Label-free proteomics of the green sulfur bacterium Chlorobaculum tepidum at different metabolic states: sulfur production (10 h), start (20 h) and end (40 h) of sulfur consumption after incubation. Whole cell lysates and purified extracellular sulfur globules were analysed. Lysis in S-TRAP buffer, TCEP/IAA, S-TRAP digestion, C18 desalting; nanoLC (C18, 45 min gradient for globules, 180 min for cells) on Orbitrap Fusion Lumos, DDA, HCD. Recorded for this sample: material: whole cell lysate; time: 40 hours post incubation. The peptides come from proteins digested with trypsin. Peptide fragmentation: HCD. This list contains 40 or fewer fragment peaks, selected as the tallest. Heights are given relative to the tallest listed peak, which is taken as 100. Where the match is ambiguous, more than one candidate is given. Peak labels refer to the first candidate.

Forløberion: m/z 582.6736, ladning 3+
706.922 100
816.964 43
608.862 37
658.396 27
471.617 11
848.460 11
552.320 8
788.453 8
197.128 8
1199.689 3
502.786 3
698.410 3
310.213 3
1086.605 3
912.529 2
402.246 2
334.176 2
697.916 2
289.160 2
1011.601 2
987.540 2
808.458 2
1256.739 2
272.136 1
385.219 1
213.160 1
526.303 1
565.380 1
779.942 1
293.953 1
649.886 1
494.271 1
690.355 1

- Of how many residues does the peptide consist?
  Peptide length = 16 residues.

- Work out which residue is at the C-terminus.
  Arginine (R)

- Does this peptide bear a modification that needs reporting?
  No modification to report.

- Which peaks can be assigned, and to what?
  706.92: y13^2+, 816.96: y15^2+, 608.86: y11^2+, 658.40: y12^2+, 471.62: y13^3+, 848.46: y8, 552.32: y10^2+, 788.45: y14^2+, 197.13: PV internal, 1199.69: y11-NH3, 502.79: y9^2+, 698.41: y13-NH3^2+, 310.21: PVL internal, 1086.61: y10-NH3, 402.25: y4, 334.18: b3, 697.92: y13-H2O^2+, 289.16: y3, 987.54: y9-NH3, 808.46: y15-NH3^2+, 272.14: y3-NH3, 385.22: y4-NH3, 213.16: VL internal, 565.38: PVLVR internal, 779.94: y14-NH3^2+, 649.89: y12-NH3^2+, 494.27: y9-NH3^2+

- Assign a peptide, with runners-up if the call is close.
  1. IGYPVLVRPSYVLGGR: near certain